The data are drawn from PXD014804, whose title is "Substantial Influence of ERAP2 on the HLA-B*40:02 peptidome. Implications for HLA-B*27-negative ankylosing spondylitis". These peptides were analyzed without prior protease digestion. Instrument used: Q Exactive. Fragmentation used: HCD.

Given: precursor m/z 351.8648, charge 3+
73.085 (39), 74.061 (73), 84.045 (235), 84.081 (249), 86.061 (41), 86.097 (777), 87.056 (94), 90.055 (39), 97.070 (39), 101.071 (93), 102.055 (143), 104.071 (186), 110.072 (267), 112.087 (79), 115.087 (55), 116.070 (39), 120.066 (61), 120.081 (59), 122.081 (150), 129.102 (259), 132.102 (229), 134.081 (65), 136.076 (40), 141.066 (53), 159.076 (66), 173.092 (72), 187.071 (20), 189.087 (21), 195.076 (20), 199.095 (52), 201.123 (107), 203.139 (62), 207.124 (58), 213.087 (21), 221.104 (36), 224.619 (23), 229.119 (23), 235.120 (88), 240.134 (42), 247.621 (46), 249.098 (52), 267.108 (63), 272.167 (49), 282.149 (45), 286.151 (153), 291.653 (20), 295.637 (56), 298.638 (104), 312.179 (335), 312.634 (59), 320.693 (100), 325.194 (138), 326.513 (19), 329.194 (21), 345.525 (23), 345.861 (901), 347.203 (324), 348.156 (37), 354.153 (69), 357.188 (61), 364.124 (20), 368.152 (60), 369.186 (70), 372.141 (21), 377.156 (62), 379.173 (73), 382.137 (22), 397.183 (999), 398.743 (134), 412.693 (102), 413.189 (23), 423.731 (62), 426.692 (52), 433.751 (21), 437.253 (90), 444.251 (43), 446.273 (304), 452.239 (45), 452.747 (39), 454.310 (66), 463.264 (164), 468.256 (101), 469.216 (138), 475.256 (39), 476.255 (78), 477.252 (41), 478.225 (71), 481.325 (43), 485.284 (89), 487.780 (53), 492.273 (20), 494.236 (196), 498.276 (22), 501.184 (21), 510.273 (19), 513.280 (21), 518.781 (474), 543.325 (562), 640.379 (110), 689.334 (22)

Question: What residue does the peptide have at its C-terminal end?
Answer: Threonine, T.

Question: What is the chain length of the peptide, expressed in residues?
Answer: Peptide length = 9 residues.

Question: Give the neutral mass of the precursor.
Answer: Result 1052.573 Da; calc: (m/z − 1.00728) × 3.

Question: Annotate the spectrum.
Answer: y1+ = 120.066 | y3+ = 347.203 | y4+ = 446.273 | y5+ = 543.325 | y5++ = 272.167 | y6+ = 640.379 | y6++ = 320.693 | y7++ = 398.743 | y8++ = 463.264 | y1-H2O+ = 102.055 | y2-H2O+ = 173.092 | y3-H2O+ = 329.194 | y6-NH3++ = 312.179 | b3-NH3+ = 397.183 | b3-NH3++ = 199.095 | b4-NH3+ = 494.236 | b4-NH3++ = 247.621 | b7-NH3++ = 423.731 | a1+ = 101.071 | p-H2O+++ = 345.861 | int ER = 286.151 | immonium T = 74.061 | immonium E-H2O = 84.045 | immonium R-NH3 = 112.087

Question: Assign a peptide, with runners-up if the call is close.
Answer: QERPPVRAT
Estimated probability: 99%

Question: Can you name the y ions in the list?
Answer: y1, y3, y4, y5, y6, y7 and y8.

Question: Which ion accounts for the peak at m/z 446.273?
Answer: The ion y4+ gives the peak at m/z 446.273; it corresponds to the last 4 residues (VRAT), charge 1+.

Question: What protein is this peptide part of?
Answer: Cyclic GMP-AMP synthase (CGAS, Q8N884), residues 69 to 77.

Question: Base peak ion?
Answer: m/z 397.183 is b3-NH3+: the first 3 residues (QER), charge 1+ after loss of ammonia.